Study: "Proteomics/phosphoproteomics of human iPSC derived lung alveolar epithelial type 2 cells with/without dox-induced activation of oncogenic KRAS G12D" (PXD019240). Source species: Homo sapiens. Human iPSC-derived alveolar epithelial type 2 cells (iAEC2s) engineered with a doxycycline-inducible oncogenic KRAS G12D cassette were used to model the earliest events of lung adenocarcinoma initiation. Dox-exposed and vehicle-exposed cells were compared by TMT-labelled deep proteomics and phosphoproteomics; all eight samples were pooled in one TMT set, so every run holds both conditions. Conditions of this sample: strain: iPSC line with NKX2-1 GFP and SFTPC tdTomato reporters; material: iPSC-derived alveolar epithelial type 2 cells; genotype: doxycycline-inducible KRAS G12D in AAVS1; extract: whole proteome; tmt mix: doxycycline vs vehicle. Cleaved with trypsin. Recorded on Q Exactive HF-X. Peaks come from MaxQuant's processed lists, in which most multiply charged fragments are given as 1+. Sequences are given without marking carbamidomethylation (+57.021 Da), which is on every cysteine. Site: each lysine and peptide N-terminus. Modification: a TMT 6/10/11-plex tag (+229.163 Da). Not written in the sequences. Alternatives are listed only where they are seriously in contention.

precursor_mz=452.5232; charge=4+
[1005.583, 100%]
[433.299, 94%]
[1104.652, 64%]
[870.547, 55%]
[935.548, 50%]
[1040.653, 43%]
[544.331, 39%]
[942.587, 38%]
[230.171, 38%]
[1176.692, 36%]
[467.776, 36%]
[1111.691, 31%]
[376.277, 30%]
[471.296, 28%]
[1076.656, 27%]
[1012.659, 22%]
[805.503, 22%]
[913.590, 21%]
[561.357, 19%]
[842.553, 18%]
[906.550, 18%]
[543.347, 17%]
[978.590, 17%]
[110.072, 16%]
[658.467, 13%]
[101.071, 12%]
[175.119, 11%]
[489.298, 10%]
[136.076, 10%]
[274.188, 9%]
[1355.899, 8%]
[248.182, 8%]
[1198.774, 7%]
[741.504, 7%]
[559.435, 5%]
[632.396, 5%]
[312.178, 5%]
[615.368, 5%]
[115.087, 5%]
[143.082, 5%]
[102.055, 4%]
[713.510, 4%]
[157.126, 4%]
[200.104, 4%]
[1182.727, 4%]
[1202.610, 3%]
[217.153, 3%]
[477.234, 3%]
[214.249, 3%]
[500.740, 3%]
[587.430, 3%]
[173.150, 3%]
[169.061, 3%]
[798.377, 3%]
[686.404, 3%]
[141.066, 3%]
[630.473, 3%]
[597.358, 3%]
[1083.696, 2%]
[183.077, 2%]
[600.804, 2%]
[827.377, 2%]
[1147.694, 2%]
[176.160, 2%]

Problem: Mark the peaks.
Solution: 1005.583 -> b5, 433.299 -> y2, 1104.652 -> b6, 870.547 -> b4-CH4SO, 1040.653 -> b6-CH4SO, 544.331 -> y3-NH3, 230.171 -> tag ion, 467.776 -> b4++, 1111.691 -> b7-CH4SO, 376.277 -> y1, 1076.656 -> a6, 805.503 -> b3, 561.357 -> y3, 543.347 -> y3-H2O, 658.467 -> b2, 101.071 -> Imm-Q, 741.504 -> b3-CH4SO, 559.435 -> a1, 632.396 -> y4, 615.368 -> y4-NH3, 115.087 -> int(AA-CO), 143.082 -> int(AA), 102.055 -> Imm-E, 200.104 -> int(AQ), 1182.727 -> b8-CH4SO, 217.153 -> y2++, 587.430 -> b1, 686.404 -> y5-NH3, 630.473 -> a2

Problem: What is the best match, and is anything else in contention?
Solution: KAM[+15.9949]EAVAAQGK (very high)

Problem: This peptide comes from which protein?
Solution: Phosphoglycerate mutase 2 (PGAM2, P15259), residues 241 to 251; number of other genes with the same peptide: 1.

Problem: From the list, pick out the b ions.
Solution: b1, b2, b3, b4, b5 and b6.

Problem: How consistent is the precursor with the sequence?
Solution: The deviation from the calculated m/z of 452.5233 is -0.3 ppm.